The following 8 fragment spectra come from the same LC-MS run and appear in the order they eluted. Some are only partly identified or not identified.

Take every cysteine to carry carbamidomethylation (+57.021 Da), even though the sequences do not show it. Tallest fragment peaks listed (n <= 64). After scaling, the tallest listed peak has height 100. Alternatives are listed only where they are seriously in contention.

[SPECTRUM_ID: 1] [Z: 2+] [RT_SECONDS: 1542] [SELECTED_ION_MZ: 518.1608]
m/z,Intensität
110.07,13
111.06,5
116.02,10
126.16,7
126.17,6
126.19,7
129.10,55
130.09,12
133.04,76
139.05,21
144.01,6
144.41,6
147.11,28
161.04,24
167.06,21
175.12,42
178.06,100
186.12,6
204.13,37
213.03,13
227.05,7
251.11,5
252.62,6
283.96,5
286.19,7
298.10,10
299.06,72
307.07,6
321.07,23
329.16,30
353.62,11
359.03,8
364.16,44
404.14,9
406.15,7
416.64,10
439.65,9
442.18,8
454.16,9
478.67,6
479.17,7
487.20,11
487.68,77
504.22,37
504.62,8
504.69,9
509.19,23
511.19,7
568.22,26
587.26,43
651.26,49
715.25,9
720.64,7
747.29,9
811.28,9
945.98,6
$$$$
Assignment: CCM(ox)GM(ox)CGK, 99%
Assignments: 129.10 (y1-H2O) | 130.09 (y1-NH3) | 133.04 (a1) | 147.11 (y1) | 186.12 (y2-H2O) | 204.13 (y2) | 321.07 (b2) | 364.16 (y3) | 504.22 (y5-CH4SO) | 511.19 (y4) | 568.22 (y5) | 651.26 (y6-CH4SO) | 715.25 (y6) | 811.28 (y7-CH4SO)

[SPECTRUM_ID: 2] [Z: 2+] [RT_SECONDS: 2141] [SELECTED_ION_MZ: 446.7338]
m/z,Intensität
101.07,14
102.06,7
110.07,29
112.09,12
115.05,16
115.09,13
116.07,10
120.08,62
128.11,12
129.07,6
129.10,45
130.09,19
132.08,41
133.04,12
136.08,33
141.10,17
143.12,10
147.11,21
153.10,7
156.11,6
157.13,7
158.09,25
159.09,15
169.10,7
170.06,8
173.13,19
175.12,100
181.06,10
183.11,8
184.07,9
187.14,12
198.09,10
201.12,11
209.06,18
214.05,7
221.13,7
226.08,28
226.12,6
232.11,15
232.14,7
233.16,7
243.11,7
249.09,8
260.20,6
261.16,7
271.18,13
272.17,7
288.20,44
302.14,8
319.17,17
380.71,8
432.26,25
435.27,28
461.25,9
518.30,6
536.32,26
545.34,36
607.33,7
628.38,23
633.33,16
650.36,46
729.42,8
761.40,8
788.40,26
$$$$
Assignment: NQNTFLR, 99%
Assignments: 101.07 (Imm-Q) | 112.09 (Imm-R-NH3) | 120.08 (Imm-F) | 158.09 (y1-NH3) | 175.12 (y1) | 226.08 (b2-NH3) | 243.11 (b2) | 271.18 (y2-NH3) | 288.20 (y2) | 380.71 (y6-H2O^2+) | 435.27 (y3) | 518.30 (y4-H2O) | 536.32 (y4) | 633.33 (y5-NH3) | 650.36 (y5) | 761.40 (y6-NH3)

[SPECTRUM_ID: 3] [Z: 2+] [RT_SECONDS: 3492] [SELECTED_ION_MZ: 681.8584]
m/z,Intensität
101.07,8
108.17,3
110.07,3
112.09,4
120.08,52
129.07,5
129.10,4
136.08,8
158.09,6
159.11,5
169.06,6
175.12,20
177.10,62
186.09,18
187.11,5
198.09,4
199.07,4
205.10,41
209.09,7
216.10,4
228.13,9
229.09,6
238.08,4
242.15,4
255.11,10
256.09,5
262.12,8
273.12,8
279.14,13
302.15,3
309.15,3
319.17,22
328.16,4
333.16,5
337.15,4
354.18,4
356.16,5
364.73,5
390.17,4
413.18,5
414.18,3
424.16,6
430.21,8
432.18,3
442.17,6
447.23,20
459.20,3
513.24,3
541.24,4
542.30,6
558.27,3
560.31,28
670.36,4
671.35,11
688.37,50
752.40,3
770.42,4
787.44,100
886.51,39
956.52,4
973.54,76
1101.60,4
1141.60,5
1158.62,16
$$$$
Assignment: GFGQSVVQLQGSR, 99%
Assignments: 101.07 (Imm-Q) | 112.09 (Imm-R-NH3) | 120.08 (Imm-F) | 158.09 (y1-NH3) | 159.11 (internal-SV-CO) | 175.12 (y1) | 177.10 (a2) | 186.09 (internal-GQ) | 187.11 (internal-SV) | 198.09 (internal-QS-H2O) | 205.10 (b2) | 216.10 (internal-QS) | 228.13 (internal-VQ) | 242.15 (internal-QL) | 255.11 (internal-GQS-H2O) | 262.12 (b3) | 273.12 (internal-GQS) | 302.15 (y3-NH3) | 319.17 (y3) | 333.16 (internal-FGQ) | 390.17 (b4) | 430.21 (y4-NH3) | 447.23 (y4) | 459.20 (b5-H2O) | 542.30 (y5-H2O) | 558.27 (b6-H2O) | 560.31 (y5) | 670.36 (y6-H2O) | 671.35 (y6-NH3) | 688.37 (y6) | 770.42 (y7-NH3) | 787.44 (y7) | 886.51 (y8) | 973.54 (y9) | 1101.60 (y10) | 1141.60 (y11-NH3) | 1158.62 (y11)

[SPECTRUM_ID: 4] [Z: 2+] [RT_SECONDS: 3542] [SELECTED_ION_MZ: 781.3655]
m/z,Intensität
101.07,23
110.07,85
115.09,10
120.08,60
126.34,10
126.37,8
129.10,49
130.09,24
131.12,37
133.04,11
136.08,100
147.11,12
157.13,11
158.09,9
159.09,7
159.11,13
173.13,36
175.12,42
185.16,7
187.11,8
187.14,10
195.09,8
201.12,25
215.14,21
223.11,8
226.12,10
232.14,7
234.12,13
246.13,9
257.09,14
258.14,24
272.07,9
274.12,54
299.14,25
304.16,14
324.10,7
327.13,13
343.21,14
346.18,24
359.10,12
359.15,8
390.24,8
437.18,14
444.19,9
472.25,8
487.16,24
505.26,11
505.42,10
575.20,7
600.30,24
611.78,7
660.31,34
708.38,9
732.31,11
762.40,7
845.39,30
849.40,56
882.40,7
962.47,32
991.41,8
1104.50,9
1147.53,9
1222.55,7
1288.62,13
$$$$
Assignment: LCYYIGATDDAATK, 80%
Assignments: 129.10 (y1-H2O) | 130.09 (y1-NH3) | 133.04 (Imm-C(cam)) | 136.08 (Imm-Y) | 147.11 (y1) | 246.13 (a2) | 274.12 (b2) | 390.24 (y4) | 437.18 (b3) | 487.16 (internal-CYY) | 505.26 (y5) | 849.40 (y9) | 962.47 (y10) | 1288.62 (y12)

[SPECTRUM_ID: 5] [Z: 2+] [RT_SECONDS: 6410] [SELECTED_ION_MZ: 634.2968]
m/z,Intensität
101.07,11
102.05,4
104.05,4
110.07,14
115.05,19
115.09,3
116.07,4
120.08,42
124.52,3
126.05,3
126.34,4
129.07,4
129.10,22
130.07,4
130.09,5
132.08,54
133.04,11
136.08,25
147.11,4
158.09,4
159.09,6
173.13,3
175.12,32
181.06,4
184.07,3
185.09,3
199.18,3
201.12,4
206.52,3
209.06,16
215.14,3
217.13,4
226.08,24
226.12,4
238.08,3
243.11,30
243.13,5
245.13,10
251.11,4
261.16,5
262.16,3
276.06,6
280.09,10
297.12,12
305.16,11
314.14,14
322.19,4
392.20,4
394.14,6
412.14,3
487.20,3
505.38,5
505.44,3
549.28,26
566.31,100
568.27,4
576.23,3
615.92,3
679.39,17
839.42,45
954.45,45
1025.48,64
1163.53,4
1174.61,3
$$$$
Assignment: NQADCIPFFR, 99%
Assignments: 101.07 (Imm-Q) | 120.08 (Imm-F) | 133.04 (Imm-C(cam)) | 158.09 (y1-NH3) | 175.12 (y1) | 217.13 (internal-PF-CO) | 226.08 (b2-NH3) | 243.11 (b2) | 245.13 (internal-PF) | 276.06 (internal-DC) | 297.12 (b3-NH3) | 305.16 (y2-NH3) | 314.14 (b3) | 322.19 (y2) | 412.14 (b4-NH3) | 549.28 (y4-NH3) | 566.31 (y4) | 568.27 (y9-H2O^2+) | 679.39 (y5) | 839.42 (y6) | 954.45 (y7) | 1025.48 (y8)

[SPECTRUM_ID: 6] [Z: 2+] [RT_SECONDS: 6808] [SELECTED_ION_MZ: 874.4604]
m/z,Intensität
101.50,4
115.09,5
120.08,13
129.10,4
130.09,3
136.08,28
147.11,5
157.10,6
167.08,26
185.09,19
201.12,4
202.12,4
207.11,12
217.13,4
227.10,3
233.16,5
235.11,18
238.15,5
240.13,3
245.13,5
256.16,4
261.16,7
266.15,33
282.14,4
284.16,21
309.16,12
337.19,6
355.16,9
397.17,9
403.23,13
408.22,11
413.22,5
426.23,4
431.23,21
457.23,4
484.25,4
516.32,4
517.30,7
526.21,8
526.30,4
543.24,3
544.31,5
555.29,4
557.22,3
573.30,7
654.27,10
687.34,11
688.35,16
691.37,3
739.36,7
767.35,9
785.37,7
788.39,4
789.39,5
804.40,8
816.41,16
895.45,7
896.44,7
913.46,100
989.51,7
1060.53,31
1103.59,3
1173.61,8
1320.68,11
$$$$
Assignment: unassigned

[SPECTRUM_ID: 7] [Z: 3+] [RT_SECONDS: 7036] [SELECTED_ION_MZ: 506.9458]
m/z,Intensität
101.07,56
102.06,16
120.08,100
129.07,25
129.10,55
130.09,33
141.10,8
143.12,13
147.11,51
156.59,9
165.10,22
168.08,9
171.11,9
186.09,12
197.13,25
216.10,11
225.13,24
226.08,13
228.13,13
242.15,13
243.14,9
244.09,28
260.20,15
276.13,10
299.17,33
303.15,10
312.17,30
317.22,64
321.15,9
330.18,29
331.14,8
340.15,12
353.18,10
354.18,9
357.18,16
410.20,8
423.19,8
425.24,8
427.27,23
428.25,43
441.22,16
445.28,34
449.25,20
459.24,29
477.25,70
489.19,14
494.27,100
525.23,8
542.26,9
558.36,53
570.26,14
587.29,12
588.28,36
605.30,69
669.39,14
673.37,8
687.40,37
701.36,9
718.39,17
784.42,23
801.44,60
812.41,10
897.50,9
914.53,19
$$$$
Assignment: KGGSFQLNELQGLK, 99%
Assignments: 101.07 (Imm-Q) | 102.06 (Imm-E) | 120.08 (Imm-F) | 129.10 (y1-H2O) | 130.09 (y1-NH3) | 143.12 (internal-GL-CO) | 147.11 (y1) | 156.59 (b4-H2O^2+) | 171.11 (internal-GL) | 186.09 (internal-QG) | 216.10 (internal-NE-CO) | 226.08 (internal-NE-H2O) | 228.13 (internal-LN) | 242.15 (internal-QL) | 243.14 (b3) | 244.09 (internal-NE) | 260.20 (y2) | 276.13 (internal-FQ) | 299.17 (internal-LQG) | 312.17 (b4-H2O) | 317.22 (y3) | 330.18 (b4) | 357.18 (internal-LNE) | 427.27 (y4-H2O) | 428.25 (y4-NH3) | 445.28 (y4) | 449.25 (y8-NH3^2+) | 459.24 (b5-H2O) | 477.25 (b5) | 558.36 (y5) | 587.29 (b6-H2O) | 588.28 (b6-NH3) | 605.30 (b6) | 669.39 (y6-H2O) | 687.40 (y6) | 701.36 (b7-NH3) | 718.39 (b7) | 784.42 (y7-NH3) | 801.44 (y7) | 897.50 (y8-NH3) | 914.53 (y8)

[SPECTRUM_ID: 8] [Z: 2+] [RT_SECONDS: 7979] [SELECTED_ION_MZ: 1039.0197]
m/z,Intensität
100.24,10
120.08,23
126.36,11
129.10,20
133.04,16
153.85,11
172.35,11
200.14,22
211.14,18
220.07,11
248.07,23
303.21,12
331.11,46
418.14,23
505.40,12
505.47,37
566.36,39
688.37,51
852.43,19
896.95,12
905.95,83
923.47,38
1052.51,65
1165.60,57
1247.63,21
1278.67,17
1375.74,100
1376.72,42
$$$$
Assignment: unassigned

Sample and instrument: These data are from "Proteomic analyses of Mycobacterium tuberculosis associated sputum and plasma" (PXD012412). The study covers Mycobacterium tuberculosis and Homo sapiens. Sample details: extract: FASP tryptic digest. For digestion, trypsin was used. Spectra were recorded on Q Exactive using HCD fragmentation.